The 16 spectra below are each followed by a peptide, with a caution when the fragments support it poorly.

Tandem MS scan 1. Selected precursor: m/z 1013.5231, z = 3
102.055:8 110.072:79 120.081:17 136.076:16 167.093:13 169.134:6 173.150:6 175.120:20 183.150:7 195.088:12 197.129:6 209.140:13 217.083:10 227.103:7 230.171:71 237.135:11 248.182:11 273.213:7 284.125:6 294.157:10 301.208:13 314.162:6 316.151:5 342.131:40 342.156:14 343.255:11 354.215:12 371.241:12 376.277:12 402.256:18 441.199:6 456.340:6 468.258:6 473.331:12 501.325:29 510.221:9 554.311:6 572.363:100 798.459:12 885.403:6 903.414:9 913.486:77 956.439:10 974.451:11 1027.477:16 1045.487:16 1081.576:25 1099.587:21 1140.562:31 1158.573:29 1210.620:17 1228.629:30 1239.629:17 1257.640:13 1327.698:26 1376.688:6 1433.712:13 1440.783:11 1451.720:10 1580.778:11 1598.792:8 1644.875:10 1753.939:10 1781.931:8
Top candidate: unidentified

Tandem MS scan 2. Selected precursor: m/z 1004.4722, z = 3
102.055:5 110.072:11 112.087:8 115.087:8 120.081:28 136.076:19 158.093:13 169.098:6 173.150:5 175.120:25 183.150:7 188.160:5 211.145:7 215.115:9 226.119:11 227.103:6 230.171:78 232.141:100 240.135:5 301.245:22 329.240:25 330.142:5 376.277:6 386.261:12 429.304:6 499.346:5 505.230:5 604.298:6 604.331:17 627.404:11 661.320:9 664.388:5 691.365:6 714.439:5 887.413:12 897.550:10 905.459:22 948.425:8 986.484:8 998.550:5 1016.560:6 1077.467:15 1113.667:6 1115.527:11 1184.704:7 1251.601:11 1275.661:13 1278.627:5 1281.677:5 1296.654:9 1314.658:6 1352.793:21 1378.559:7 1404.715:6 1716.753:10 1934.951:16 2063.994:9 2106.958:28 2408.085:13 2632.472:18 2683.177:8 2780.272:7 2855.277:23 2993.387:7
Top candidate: [TMT6plex]-VGW[Dioxidation]SVDFSRPQLGEDEFSYGFDGR
Estimated probability: 0.40
Assignments: imm E (102.055) | imm R-NH3 (112.087) | imm F (120.081) | imm Y (136.076) | y1-NH3+ (158.093) | y1+ (175.120) | y2-NH3+ (215.115) | int(PQ) (226.119) | cleaved tag (230.171) | y2+ (232.141) | a1+ (301.245) | b1+ (329.240) | y3-NH3+ (330.142) | b2+ (386.261) | b3+ (604.331) | b4+ (691.365) | b6+ (905.459) | y8+ (948.425) | y9+ (1077.467) | b9-NH3+ (1278.627) | y12+ (1378.559) | y15+ (1716.753) | b15+ (1934.951) | b16+ (2063.994) | y18+ (2106.958) | y21+ (2408.085) | y23+ (2683.177) | b22+ (2780.272)

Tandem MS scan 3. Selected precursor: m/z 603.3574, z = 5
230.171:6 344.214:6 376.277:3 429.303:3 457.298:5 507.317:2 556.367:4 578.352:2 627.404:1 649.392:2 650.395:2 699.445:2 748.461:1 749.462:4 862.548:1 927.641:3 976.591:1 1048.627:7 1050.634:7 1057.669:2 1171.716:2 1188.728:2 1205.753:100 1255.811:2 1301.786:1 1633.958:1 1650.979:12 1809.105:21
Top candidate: [TMT6plex]-IK[TMT6plex]ELN[Deamidated]NTC[Carbamidomethyl]EPVVTQPK[TMT6plex]PK[TMT6plex]
Estimated probability: 0.80
Alternatives: [TMT6plex]-IK[TMT6plex]ELNN[Deamidated]TC[Carbamidomethyl]EPVVTQPK[TMT6plex]PK[TMT6plex] (confidence 0.05)
Same sequence; the site is what is uncertain.
Assignments, assuming the first: cleaved tag (230.171) | y1+ (376.277) | y4+ (927.641) | b5+ (1057.669) | b6+ (1171.716) | y7+ (1255.811)

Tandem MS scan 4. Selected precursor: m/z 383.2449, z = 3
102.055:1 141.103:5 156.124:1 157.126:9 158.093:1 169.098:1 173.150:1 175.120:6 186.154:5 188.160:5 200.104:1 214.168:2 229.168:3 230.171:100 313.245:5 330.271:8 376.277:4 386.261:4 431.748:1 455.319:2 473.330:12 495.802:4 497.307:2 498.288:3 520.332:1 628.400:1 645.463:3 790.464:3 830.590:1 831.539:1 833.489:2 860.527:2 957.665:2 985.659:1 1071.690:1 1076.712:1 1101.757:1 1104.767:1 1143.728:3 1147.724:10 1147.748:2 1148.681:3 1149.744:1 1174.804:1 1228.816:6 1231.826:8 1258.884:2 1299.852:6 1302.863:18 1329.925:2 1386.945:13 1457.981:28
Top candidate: unidentified

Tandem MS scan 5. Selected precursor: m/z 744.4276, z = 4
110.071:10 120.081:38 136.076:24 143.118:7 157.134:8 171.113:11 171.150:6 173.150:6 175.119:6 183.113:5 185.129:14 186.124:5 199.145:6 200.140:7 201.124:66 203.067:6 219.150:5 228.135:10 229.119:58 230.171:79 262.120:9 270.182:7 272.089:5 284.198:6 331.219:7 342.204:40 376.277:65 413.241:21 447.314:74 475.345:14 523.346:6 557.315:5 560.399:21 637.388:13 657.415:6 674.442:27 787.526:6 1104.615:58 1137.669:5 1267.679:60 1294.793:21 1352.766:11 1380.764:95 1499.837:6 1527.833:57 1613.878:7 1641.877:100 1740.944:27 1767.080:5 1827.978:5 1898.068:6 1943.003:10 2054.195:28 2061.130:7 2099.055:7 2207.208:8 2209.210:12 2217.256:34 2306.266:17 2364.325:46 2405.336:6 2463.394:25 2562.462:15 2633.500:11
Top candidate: DLLAVVFYGTEK[TMT6plex]DK[TMT6plex]NSVNFK[TMT6plex]
Estimated probability: 0.99
Assignments: imm F (120.081) | imm Y (136.076) | a2+ (201.124) | b2+ (229.119) | cleaved tag (230.171) | int(AVV) (270.182) | int(LAV) (284.198) | b3+ (342.204) | y1+ (376.277) | b4+ (413.241) | y2+ (523.346) | y3+ (637.388) | y7+ (1294.793) | y9+ (1767.080) | y12+ (2054.195) | y13+ (2217.256) | y14+ (2364.325) | y15+ (2463.394) | y16+ (2562.462) | y17+ (2633.500)

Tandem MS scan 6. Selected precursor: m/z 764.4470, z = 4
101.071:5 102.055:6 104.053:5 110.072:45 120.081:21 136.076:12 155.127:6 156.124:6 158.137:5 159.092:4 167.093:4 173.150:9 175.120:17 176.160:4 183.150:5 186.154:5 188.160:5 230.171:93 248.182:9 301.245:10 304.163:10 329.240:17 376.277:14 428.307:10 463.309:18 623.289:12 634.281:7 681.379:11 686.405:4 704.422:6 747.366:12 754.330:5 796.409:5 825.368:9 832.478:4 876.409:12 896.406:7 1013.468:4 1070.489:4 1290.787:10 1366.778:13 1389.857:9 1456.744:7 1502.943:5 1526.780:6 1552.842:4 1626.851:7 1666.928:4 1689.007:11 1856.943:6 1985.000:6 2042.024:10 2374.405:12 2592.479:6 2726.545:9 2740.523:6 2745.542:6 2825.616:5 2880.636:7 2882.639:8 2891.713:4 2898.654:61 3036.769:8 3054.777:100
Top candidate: [TMT6plex]-VVFEQTK[TMT6plex]VIADNVK[TMT6plex]DW[Dioxidation]SK[TMT6plex]
Estimated probability: 0.90
Assignments: imm Q (101.071) | imm E (102.055) | imm F (120.081) | imm W (159.092) | cleaved tag (230.171) | a1+ (301.245) | b1+ (329.240) | y1+ (376.277) | b2+ (428.307) | y2+ (463.309) | y3+ (681.379) | b4-H2O+ (686.405) | b4+ (704.422) | y4+ (796.409) | b5+ (832.478) | b7+ (1290.787) | y7+ (1366.778) | b8+ (1389.857) | b9+ (1502.943) | y9+ (1552.842) | b11+ (1689.007) | b15+ (2374.405) | b16+ (2592.479) | y17+ (2726.545) | p+ (3054.777)

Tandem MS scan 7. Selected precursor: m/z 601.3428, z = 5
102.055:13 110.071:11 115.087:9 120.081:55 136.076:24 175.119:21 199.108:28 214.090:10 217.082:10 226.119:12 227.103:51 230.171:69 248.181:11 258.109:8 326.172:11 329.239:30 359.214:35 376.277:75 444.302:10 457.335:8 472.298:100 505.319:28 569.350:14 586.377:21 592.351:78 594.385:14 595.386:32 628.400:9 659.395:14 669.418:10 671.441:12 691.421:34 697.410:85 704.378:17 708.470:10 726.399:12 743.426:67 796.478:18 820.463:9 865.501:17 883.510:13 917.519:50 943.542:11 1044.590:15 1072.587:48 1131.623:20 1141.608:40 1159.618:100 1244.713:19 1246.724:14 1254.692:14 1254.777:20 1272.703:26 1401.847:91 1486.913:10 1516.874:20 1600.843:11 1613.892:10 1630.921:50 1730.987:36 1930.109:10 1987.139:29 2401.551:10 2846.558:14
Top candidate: [TMT6plex]-ELPQVSFVK[TMT6plex]LEAEGVPEVSEK[TMT6plex] with an M+1 precursor
Estimated probability: 0.35
Assignments: imm E (102.055) | imm F (120.081) | cleaved tag (230.171) | int(AEG) (258.109) | int(VPE) (326.172) | b1+ (359.214) | y1+ (376.277) | a2+ (444.302) | b2+ (472.298) | y2+ (505.319) | b3+ (569.350) | y3+ (592.351) | a4+ (669.418) | y4+ (691.421) | b4+ (697.410) | b5+ (796.478) | y5+ (820.463) | b6-H2O+ (865.501) | b6+ (883.510) | y6+ (917.519) | b9+ (1486.913)

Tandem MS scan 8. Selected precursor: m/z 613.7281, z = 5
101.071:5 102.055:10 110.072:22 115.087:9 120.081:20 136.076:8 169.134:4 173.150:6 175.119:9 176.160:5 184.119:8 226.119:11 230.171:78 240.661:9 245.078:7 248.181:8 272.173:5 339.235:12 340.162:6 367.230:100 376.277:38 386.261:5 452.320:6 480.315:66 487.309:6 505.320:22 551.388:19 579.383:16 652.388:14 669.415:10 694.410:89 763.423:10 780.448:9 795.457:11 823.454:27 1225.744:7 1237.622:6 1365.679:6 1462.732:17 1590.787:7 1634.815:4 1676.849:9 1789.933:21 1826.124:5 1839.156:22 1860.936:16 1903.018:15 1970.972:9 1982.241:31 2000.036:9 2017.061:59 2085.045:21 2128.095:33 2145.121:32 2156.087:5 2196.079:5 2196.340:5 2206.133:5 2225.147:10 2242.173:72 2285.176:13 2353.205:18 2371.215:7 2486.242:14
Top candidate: [TMT6plex]-HLVDEPQNLIK[TMT6plex]QNC[Carbamidomethyl]DQFEK[TMT6plex] and a sodium ion in place of a proton (+21.982 Da), position not fixed by the fragments
Estimated probability: 0.90
Assignments: imm Q (101.071) | imm E (102.055) | imm H (110.072) | imm F (120.081) | b1++ (184.119) | int(PQ) (226.119) | cleaved tag (230.171) | b2++ (240.661) | int(DE) (245.078) | a1+ (339.235) | int(PQN) (340.162) | b1+ (367.230) | y1+ (376.277) | a2+ (452.320) | b2+ (480.315) | y2-H2O+ (487.309) | y2+ (505.320) | a3+ (551.388) | b3+ (579.383) | y3+ (652.388) | b4+ (694.410) | y4-NH3+ (763.423) | y4+ (780.448) | a5+ (795.457) | b5+ (823.454) | y9+ (1676.849) | y10+ (1789.933) | y11+ (1903.018) | y12-NH3+ (2000.036) | y12+ (2017.061) | y13-NH3+ (2128.095) | y13+ (2145.121) | y14-NH3+ (2225.147) | y14+ (2242.173) | b15+ (2285.176) | y15-H2O+ (2353.205) | y15+ (2371.215) | y16+ (2486.242)

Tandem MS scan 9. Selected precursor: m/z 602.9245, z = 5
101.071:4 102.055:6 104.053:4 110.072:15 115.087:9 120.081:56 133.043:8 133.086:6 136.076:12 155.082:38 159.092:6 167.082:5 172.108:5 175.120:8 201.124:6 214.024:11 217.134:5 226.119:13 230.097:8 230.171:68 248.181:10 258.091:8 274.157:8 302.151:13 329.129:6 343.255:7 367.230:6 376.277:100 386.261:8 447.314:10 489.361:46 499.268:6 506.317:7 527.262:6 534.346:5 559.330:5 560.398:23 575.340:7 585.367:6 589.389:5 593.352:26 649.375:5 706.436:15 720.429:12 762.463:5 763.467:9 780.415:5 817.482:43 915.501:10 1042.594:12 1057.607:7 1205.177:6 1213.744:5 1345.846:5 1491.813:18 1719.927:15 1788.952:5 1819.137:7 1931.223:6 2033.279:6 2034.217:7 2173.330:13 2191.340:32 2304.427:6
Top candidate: GPFSEISAFK[TMT6plex]TC[Carbamidomethyl]LPGFPGAPC[Carbamidomethyl]AIK[TMT6plex]
Estimated probability: 0.90
Assignments: imm E (102.055) | imm F (120.081) | imm C(cam) (133.043) | b2+ (155.082) | int(IS) (201.124) | int(PGA) (226.119) | int(PC[Carbamidomethyl]-CO) (230.097) | cleaved tag (230.171) | int(PC[Carbamidomethyl]) (258.091) | a3+ (274.157) | b3+ (302.151) | int(APC[Carbamidomethyl]) (329.129) | y1+ (376.277) | y2+ (489.361) | int(PGFPGA) (527.262) | y3+ (560.398) | y4+ (720.429) | y5+ (817.482) | y8+ (1042.594)

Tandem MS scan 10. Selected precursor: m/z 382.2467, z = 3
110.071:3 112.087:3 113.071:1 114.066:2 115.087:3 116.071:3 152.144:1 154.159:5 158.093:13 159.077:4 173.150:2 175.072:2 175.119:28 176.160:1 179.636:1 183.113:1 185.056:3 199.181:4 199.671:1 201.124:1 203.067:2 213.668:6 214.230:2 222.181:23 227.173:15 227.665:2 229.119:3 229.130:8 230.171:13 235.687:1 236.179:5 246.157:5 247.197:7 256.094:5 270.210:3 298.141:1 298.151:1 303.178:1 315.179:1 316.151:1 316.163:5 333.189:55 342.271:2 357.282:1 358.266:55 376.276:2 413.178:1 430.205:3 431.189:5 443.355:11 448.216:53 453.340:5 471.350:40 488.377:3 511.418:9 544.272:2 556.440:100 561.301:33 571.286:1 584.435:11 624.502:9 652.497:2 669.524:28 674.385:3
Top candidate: [TMT6plex]-KLILDSAR
Estimated probability: 0.90
Alternatives: K[TMT6plex]LILDSAR (confidence 0.05)
Same sequence; the site is what is uncertain.
Assignments, assuming the first: imm R-NH3 (112.087) | y1-NH3+ (158.093) | int(SA) (159.077) | int(DS-CO) (175.072) | y1+ (175.119) | b1++ (179.636) | int(DS-H2O) (185.056) | int(LD-CO) (201.124) | int(DS) (203.067) | b2-H2O++ (227.173) | b2-NH3++ (227.665) | int(LD) (229.119) | y2-NH3+ (229.130) | cleaved tag (230.171) | b2++ (236.179) | y2+ (246.157) | int(LDS-H2O) (298.141) | y3-H2O+ (315.179) | int(LDS) (316.151) | y3-NH3+ (316.163) | y3+ (333.189) | b1+ (358.266) | y4-H2O+ (430.205) | y4-NH3+ (431.189) | a2+ (443.355) | y4+ (448.216) | b2-H2O+ (453.340) | b2+ (471.350) | y5-NH3+ (544.272) | a3+ (556.440) | y5+ (561.301) | b3+ (584.435) | y6+ (674.385)

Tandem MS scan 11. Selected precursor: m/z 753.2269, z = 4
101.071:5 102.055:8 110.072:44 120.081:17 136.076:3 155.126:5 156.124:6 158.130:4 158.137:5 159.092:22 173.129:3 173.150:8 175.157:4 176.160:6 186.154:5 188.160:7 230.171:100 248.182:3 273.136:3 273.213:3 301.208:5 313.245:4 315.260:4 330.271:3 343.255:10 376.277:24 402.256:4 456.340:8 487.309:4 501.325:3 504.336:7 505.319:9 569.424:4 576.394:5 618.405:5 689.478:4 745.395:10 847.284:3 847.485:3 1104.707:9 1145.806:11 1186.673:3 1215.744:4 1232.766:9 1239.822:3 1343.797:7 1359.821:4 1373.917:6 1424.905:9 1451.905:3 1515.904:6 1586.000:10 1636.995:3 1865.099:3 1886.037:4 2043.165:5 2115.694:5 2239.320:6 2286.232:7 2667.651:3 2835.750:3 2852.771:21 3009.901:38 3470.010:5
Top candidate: [TMT6plex]-LLIGNANAAK[TMT6plex]PDLDK[TMT6plex]VISLK[TMT6plex]
Estimated probability: 0.90
Assignments: cleaved tag (230.171) | a1+ (315.260) | b1+ (343.255) | y1+ (376.277) | b2+ (456.340) | b3+ (569.424) | y3+ (576.394) | y4+ (689.478) | y6+ (1145.806) | y8+ (1373.917) | b10+ (1424.905) | y10+ (1586.000) | b12+ (1636.995) | b14+ (1865.099) | y19+ (2667.651) | p+ (3009.901)

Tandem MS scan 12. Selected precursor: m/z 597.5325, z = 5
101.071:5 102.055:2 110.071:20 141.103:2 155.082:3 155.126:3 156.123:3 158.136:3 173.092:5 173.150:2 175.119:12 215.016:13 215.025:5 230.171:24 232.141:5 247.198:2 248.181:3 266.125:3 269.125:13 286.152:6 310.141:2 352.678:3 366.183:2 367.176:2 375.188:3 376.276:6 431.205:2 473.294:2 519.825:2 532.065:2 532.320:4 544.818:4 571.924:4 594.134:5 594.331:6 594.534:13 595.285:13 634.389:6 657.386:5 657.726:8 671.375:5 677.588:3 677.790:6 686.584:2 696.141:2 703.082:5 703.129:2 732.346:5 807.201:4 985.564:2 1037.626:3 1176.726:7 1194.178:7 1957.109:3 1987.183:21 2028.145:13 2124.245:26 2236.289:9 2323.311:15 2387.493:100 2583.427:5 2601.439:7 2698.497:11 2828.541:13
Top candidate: ERPPDHQHSAQVK[TMT6plex]RPSVSK[TMT6plex]EGR
Estimated probability: 0.90
Assignments: imm Q (101.071) | a1+ (102.055) | imm H (110.071) | y1+ (175.119) | cleaved tag (230.171) | y2+ (232.141) | b2-NH3+ (269.125) | b2+ (286.152) | int(PPD) (310.141) | y8++ (544.818) | p-NH3^5 (594.134) | p-NH3^5 isotope (594.331) | p-NH3^5 2nd isotope (594.534) | b5+ (595.285) | b6+ (732.346) | y14+ (1987.183) | y15+ (2124.245) | y19-H2O+ (2583.427) | y19+ (2601.439) | y20+ (2698.497)

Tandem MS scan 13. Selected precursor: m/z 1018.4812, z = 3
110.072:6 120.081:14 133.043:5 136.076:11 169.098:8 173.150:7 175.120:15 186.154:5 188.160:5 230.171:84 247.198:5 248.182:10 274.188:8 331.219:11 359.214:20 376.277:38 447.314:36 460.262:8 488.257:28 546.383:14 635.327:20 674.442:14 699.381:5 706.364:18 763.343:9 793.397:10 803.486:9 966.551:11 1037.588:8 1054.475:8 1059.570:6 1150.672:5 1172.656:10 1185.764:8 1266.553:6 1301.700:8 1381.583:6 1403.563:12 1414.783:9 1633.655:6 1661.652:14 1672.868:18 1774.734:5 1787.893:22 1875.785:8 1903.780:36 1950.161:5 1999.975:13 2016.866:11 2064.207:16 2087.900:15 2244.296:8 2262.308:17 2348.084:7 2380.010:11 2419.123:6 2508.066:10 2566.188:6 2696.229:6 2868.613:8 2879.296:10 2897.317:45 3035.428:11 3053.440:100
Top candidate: [TMT6plex]-EEFASTC[Carbamidomethyl]PDDEEIELAYEQVAK[TMT6plex] with a sodium ion in place of a proton (+21.982 Da); the site is not settled
Estimated probability: 0.90
Assignments: imm F (120.081) | imm C(cam) (133.043) | imm Y (136.076) | cleaved tag (230.171) | a1+ (331.219) | b1+ (359.214) | y1+ (376.277) | y2+ (447.314) | a2+ (460.262) | b2+ (488.257) | y3+ (546.383) | b3+ (635.327) | y4+ (674.442) | y10-NH3++ (699.381) | b4+ (706.364) | b5+ (793.397) | y5+ (803.486) | y6+ (966.551) | y7+ (1037.588) | b7+ (1054.475) | y8+ (1150.672) | b9+ (1266.553) | y9+ (1301.700) | b10+ (1381.583) | y10+ (1414.783) | y12+ (1672.868) | y13+ (1787.893) | a14+ (1875.785) | b14+ (1903.780) | y15+ (1999.975) | b15+ (2016.866) | b16+ (2087.900) | y18+ (2348.084) | b18+ (2380.010) | y19+ (2419.123) | b19+ (2508.066) | y20+ (2566.188) | p+ (3053.440)

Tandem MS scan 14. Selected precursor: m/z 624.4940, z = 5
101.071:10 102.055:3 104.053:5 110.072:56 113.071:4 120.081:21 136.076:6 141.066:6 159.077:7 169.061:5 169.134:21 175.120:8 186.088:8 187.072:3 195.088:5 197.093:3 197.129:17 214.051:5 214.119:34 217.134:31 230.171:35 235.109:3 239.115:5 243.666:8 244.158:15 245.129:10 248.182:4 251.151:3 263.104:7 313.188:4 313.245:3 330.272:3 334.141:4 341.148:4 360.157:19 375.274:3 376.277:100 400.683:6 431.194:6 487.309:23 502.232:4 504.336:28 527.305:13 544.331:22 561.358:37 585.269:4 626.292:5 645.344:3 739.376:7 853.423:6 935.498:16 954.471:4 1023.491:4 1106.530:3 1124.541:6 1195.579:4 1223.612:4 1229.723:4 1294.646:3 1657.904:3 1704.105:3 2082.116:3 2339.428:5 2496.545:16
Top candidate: VPFDAATLHTSTAMAAQHGM[Oxidation]DDDGTGQK[TMT6plex]
Estimated probability: 0.40
Alternatives: VPFDAATLHTSTAM[Oxidation]AAQHGMDDDGTGQK[TMT6plex] (confidence 0.15)
Same sequence; the site is what is uncertain.
Assignments, assuming the first: imm Q (101.071) | imm M (104.053) | imm H (110.072) | imm F (120.081) | int(GT-H2O) (141.066) | int(GT) (159.077) | a2+ (169.134) | int(GQ) (186.088) | int(DA) (187.072) | int(HG) (195.088) | b2+ (197.129) | int(PF-CO) (217.134) | cleaved tag (230.171) | int(FD-CO) (235.109) | int(HT) (239.115) | y2-NH3++ (244.158) | int(PF) (245.129) | int(LH) (251.151) | int(FD) (263.104) | int(FDA) (334.141) | int(PFD) (360.157) | y1+ (376.277) | int(PFDA) (431.194) | y2-NH3+ (487.309) | int(PFDAA) (502.232) | y2+ (504.336) | y3-NH3+ (544.331) | y3+ (561.358) | y26^5 (585.269) | b12-H2O+ (1223.612) | b13-H2O+ (1294.646)

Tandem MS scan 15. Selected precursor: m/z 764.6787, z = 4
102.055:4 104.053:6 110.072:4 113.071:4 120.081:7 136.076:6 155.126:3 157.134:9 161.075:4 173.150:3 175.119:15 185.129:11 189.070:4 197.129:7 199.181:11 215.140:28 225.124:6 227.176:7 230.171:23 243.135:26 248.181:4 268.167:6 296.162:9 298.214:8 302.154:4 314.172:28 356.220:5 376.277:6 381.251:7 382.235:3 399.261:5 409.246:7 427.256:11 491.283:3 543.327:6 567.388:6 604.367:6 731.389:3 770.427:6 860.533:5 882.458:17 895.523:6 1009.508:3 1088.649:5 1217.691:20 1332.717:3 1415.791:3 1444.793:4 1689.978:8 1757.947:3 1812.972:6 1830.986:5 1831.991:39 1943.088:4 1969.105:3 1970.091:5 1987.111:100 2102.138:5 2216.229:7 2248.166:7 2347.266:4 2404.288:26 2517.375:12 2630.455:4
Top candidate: ELAILLGMLDPAEK[TMT6plex]DEK[TMT6plex]GMPVTAR
Estimated probability: 0.99
Assignments: a1+ (102.055) | imm M (104.053) | int(LA-CO) (157.134) | int(GM-CO) (161.075) | y1+ (175.119) | int(LA) (185.129) | int(GM) (189.070) | int(PV) (197.129) | int(IL-CO) (199.181) | a2+ (215.140) | b2-H2O+ (225.124) | int(IL) (227.176) | cleaved tag (230.171) | b2+ (243.135) | b3-H2O+ (296.162) | int(LAI) (298.214) | int(LGM) (302.154) | b3+ (314.172) | a4+ (399.261) | b4-H2O+ (409.246) | b4+ (427.256) | y5+ (543.327) | y7+ (731.389) | int(PAEK[TMT6plex]D) (770.427) | y8+ (1088.649) | y9+ (1217.691) | y10+ (1332.717) | y11+ (1689.978) | y14-H2O+ (1969.105) | y14-NH3+ (1970.091) | y14+ (1987.111) | y15+ (2102.138)

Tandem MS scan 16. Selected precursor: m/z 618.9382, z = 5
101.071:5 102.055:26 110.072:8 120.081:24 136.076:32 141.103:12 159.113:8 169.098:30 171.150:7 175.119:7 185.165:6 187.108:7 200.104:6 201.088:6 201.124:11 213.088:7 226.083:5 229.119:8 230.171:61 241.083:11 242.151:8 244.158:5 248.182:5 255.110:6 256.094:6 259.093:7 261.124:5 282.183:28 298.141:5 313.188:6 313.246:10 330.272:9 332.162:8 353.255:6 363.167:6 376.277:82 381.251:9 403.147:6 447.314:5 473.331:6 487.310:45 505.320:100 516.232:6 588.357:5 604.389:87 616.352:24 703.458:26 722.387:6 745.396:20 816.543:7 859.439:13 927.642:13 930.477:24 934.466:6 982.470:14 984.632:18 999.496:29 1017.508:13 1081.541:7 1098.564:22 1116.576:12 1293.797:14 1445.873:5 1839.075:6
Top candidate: K[TMT6plex]EEENASVIDSAELQAYPALVVEK[TMT6plex]
Estimated probability: 0.99
Assignments: imm Q (101.071) | imm E (102.055) | imm Y (136.076) | int(PA-CO) (141.103) | int(SV-CO) (159.113) | int(PA) (169.098) | int(SV) (187.108) | int(QA) (200.104) | int(AE) (201.088) | int(ID-CO) (201.124) | int(ID) (229.119) | cleaved tag (230.171) | int(EE-H2O) (241.083) | int(LQ) (242.151) | b2++ (244.158) | int(EE) (259.093) | int(YP) (261.124) | int(PAL) (282.183) | int(LQA) (313.188) | a1+ (330.272) | int(AYP) (332.162) | int(QAY) (363.167) | y1+ (376.277) | int(PALV) (381.251) | int(DSAE) (403.147) | b2+ (487.310) | y2+ (505.320) | a3+ (588.357) | y3+ (604.389) | b3+ (616.352) | y4+ (703.458) | b4+ (745.396) | y5+ (816.543) | b5+ (859.439) | b6+ (930.477) | y7+ (984.632) | b7-H2O+ (999.496) | b7+ (1017.508) | b8-H2O+ (1098.564) | b8+ (1116.576)

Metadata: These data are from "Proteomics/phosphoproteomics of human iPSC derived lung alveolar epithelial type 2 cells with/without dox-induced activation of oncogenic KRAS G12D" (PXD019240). Material from Homo sapiens was analysed. Digestion enzyme: trypsin. Run on Q Exactive HF-X. The software merged each recognised isotope cluster into one peak at charge 1.